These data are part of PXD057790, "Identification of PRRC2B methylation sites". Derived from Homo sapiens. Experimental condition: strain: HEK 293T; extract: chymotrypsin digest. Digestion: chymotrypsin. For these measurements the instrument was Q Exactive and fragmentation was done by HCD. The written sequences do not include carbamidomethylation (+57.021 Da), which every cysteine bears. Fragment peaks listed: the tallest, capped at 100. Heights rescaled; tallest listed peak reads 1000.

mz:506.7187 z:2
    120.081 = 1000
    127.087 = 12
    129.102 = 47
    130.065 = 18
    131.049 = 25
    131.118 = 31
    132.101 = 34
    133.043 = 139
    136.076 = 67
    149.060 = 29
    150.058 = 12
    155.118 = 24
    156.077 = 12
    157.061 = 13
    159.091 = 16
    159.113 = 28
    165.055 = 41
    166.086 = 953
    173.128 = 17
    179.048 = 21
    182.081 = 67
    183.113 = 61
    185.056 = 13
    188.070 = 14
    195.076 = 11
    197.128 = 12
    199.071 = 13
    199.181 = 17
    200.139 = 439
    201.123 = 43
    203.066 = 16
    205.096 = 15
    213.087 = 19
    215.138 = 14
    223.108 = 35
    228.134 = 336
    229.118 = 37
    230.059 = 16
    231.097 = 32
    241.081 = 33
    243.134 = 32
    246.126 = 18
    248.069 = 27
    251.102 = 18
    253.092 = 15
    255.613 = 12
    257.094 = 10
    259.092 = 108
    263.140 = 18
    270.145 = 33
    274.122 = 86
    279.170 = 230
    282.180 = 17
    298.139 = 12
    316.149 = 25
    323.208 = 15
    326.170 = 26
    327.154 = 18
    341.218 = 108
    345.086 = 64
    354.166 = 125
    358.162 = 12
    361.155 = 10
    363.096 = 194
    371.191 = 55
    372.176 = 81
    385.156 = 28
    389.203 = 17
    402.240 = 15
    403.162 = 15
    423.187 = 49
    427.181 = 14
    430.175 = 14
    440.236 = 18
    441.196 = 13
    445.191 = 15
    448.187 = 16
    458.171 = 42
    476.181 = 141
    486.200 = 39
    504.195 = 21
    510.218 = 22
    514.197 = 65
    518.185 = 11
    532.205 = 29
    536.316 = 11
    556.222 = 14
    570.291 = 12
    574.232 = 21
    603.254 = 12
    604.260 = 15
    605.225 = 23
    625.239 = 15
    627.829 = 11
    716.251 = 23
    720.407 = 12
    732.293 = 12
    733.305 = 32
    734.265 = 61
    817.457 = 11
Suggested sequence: EELCSDLF (prob. 0.95)
Modified residues: only the fixed ones | Molecular formula: C43H65N9O17S | Monoisotopic mass: 1011.4219 Da | Error: +0.9 ppm | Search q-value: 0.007 | Neutral mass: 1011.423 Da | Order taken from the database: S5-D6
Fragment annotation: F immonium 120.08 | C(cam) immonium 133.04 | y1+ 166.09 | internal SD-H2O 185.06 | internal DL-CO 201.12 | internal SD 203.07 | internal EL-CO 215.14 | internal DL 229.12 | internal CS-H2O 230.06 | a2+ 231.10 | b2-H2O+ 241.08 | internal EL 243.13 | internal LC-CO 246.13 | internal CS 248.07 | b2+ 259.09 | internal LC 274.12 | y2+ 279.17 | internal SDL-H2O 298.14 | internal SDL 316.15 | internal CSD-H2O 345.09 | b3-H2O+ 354.17 | internal LCS 361.16 | internal CSD 363.10 | b3+ 372.18 | internal ELC-H2O 385.16 | internal ELC 403.16 | internal LCSD 476.18 | b4-H2O+ 514.20 | b4+ 532.21 | b6-H2O+ 716.25 | b6+ 734.27